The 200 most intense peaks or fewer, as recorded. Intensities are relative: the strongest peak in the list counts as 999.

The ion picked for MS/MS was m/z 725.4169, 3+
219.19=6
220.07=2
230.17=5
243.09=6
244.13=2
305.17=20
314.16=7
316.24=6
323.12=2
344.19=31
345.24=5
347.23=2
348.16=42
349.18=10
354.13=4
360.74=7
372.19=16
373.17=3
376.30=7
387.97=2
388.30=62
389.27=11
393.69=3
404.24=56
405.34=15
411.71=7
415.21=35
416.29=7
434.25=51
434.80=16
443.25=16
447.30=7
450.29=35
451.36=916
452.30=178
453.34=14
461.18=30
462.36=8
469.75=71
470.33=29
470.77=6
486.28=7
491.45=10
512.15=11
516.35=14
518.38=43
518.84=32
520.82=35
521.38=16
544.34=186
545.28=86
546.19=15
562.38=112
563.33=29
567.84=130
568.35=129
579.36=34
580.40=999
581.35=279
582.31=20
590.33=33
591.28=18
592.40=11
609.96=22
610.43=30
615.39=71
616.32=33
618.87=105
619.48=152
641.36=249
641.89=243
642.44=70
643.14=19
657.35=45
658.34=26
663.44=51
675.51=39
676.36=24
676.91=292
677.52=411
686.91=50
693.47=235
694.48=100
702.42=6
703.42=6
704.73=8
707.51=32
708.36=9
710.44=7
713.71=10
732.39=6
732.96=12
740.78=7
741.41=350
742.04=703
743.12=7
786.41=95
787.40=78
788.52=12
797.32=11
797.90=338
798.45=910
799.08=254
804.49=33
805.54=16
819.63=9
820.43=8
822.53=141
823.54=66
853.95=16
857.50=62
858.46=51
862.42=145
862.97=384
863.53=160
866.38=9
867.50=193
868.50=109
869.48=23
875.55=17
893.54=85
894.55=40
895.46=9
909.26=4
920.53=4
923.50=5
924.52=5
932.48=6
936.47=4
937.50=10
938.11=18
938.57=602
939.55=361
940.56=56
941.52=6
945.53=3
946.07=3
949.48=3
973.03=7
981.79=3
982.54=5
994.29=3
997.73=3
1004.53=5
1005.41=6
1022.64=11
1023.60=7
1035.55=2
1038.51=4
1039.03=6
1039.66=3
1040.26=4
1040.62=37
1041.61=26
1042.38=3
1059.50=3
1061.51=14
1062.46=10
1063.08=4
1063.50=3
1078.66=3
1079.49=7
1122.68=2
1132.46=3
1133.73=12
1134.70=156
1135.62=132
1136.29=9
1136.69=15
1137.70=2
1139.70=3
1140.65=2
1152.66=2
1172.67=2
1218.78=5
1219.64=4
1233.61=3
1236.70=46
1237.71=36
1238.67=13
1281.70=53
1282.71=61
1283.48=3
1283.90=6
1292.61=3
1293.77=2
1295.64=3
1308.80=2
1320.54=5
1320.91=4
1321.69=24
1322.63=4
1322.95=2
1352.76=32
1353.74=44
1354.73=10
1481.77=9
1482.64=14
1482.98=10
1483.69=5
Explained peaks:
* 451.36 = y1 +K[TMTpro]
* 580.40 = y2 +E
* 693.47 = y3 +L
* 822.53 = y4 +E
* 893.54 = y5 +A
* 1040.62 = y6 +F
* 520.82 = y6^2
* 1236.70 = y8 +PV
* 618.87 = y8^2
* 404.24 = b1 +[TMTpro]-V
* 663.44 = b4 +STA
* 867.50 = b6 +GF
* 938.57 = b7 +A
* 469.75 = b7^2
* 518.38 = b8^2 +P
* 1134.70 = b9 +V
* 567.84 = b9^2
* 1281.70 = b10 +F
* 641.36 = b10^2
* 1352.76 = b11 +A
* 676.91 = b11^2
* 741.41 = b12^2 +E
* 797.90 = b13^2 +L
* 862.42 = b14^2 +E
* 562.38 = y2-H2O
* 675.51 = y3-H2O
* 804.49 = y4-H2O
* 609.96 = y8-H2O^2
* 405.34 = b1 13C
* 452.30 = y1 13C
* 581.35 = y2 13C
* 694.48 = y3 13C
* 805.54 = y4-H2O 13C
* 823.54 = y4 13C
* 868.50 = b6 13C
* 894.55 = y5 13C
* 939.55 = b7 13C
* 1041.61 = y6 13C
* 1135.62 = b9 13C
* 1237.71 = y8 13C
Candidate: [TMTpro]-VSTAGFAPVFAELEK[TMTpro]
Conf.: 0.99
Elemental formula: C89[13C]14H162N18[15N]4O28; Calculated mass: 2173.2280 Da; Precursor error: +0.4 ppm; Backbone bonds with an ion: 11 of 14; Protein match: Xylose isomerase-like TIM barrel domain-containing protein (KY5_6940, A0A291QK58); Protein positions: 77-91; Taxon: Streptomyces formicae; Observed mass: 2173.229 Da; Stretches of unproven order: S2-A4, G5-F6

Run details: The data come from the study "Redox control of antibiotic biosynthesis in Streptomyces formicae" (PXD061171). Species of origin: Streptomyces formicae. Experimental condition: material: whole-cell biomass; medium: SFM agar; time: 5 days growth. The protein sample was treated with trypsin for digestion. Recorded with CID fragmentation (instrument: Orbitrap Eclipse). Fragment tolerance: 0.5 m/z.